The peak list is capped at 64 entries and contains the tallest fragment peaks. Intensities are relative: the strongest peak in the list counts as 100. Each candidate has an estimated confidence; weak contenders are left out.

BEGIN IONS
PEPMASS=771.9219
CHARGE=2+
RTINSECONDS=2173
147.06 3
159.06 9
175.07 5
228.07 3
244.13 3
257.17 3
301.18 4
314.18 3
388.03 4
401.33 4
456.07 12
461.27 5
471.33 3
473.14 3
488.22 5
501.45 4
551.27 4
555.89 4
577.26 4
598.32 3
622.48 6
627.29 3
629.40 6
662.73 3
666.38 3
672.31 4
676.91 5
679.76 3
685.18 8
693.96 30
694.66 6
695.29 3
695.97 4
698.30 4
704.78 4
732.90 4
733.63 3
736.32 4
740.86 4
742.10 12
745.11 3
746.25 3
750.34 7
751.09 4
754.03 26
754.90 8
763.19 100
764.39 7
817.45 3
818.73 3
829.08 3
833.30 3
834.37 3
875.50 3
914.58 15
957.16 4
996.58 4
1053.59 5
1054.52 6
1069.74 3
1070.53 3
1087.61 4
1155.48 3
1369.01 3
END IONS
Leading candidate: ARLDETIDRIQGR (confidence 90%)
PTMs: none | Elemental formula: C63H111N23O22 | Precursor mass error: +1.2 ppm | Intensity explained: 37% | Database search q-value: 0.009 | From protein: DUF3618 domain-containing protein (BK022_06145, A0A1S1PBI9) | Position in protein: 17-29 | Residues whose order the peaks leave open: A1-R2, L3-D4, E5-D8, I10-G12
Fragment assignments:
* 175.07 = y1
* 473.14 = y4
* 629.40 = y5
* 1087.61 = y9
* 228.07 = b2
* 456.07 = b4
* 914.58 = b8
* 685.18 = b12 2+
* 1053.59 = b9-NH3
* 763.19 = precursor-H2O 2+

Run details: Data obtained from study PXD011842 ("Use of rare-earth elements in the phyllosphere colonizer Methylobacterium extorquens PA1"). The sample was obtained from Methylorubrum extorquens PA1. Experimental condition: strain: PA1; material: bacterial cells; setting: in planta (Arabidopsis thaliana phyllosphere). Digest: trypsin. Instrument: Orbitrap Fusion (fragmentation by HCD). Low-resolution MS/MS; allow 0.5 m/z on fragment masses.